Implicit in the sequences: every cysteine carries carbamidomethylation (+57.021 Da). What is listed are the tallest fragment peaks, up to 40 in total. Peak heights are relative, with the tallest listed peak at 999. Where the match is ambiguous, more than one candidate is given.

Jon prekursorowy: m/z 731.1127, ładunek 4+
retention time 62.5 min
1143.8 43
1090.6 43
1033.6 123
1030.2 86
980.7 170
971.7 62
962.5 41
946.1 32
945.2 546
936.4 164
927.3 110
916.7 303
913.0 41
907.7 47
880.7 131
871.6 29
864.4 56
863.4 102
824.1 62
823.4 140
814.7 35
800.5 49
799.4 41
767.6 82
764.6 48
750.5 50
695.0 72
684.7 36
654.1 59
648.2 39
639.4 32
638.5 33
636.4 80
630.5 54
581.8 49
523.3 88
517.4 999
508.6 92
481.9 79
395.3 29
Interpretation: M(ox)LSSTTILVQWKEPEEPN(deam)GQIQGYR 90%
Mods: oxidation on M1 and deamidation on N18 | Monoisotopic mass: 2920.4277 Da | Bonds covered: 10 of 24 | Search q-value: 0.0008 | Observed mass: 2920.422 Da | Residues the ladder does not order: M1-L8, K12-E13, P14-E15, P17-Q20, G23-R25
Peaks accounted for:
395.3 → y3+
517.4 → y9++
523.3 → y4+
581.8 → y10++
636.4 → y5+
695.0 → y12++
767.6 → b13++
823.4 → y14++
863.4 → b8+
864.4 → b8+ iso1
871.6 → b15-H2O++
880.7 → b15++
916.7 → y15++
945.2 → b16++
962.5 → b9+
980.7 → y16++
1030.2 → y17++
1033.6 → y9+
1090.6 → b10+

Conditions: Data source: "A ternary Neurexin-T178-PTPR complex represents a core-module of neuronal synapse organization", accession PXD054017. Species in the dataset: Mus musculus and Rattus norvegicus. Enzymatic digestion was performed using trypsin. MS2 fragmentation method: CID. Expect fragment mass errors of up to 0.5 m/z.